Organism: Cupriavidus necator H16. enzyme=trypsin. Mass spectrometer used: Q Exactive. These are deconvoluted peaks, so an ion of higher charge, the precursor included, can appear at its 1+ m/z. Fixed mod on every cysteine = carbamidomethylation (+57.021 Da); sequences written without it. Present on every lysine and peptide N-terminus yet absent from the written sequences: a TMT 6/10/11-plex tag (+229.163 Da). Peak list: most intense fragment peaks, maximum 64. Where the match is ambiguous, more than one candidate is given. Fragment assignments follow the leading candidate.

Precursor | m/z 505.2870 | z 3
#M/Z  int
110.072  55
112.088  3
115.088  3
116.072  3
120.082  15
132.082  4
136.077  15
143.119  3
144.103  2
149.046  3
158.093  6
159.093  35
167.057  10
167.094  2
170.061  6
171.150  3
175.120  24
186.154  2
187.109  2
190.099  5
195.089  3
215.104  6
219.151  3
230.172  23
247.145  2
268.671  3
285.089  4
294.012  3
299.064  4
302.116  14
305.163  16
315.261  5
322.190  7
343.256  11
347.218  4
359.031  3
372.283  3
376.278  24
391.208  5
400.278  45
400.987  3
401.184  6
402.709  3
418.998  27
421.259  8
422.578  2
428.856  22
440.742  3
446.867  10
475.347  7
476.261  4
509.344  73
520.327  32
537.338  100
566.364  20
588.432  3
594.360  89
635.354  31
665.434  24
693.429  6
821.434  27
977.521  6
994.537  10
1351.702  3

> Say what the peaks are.
H immonium (110.07), R-NH3 immonium (112.09), F immonium (120.08), y1-NH3 (158.09), W immonium (159.09), int(GH-CO) (167.09), y1 (175.12), int(DV-CO) (187.11), int(GH) (195.09), int(DV) (215.10), int(VF-CO) (219.15), intact tag (230.17), int(VF) (247.15), int(WD) (302.12), y2-NH3 (305.16), a1 (315.26), y2 (322.19), b1 (343.26), b5^2 (347.22), a2 (372.28), y10^3 (391.21), b2 (400.28), int(VWD) (401.18), y6-NH3^2 (402.71), y3 (421.26), a3 (509.34), y4 (520.33), b3 (537.34), a4 (566.36), b4 (594.36), y5 (635.35), a5 (665.43), b5 (693.43), y6 (821.43), y8 (977.52), b7 (994.54)

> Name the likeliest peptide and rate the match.
LGHGVWDVVFR
Estimated probability: 99%
Close rivals: -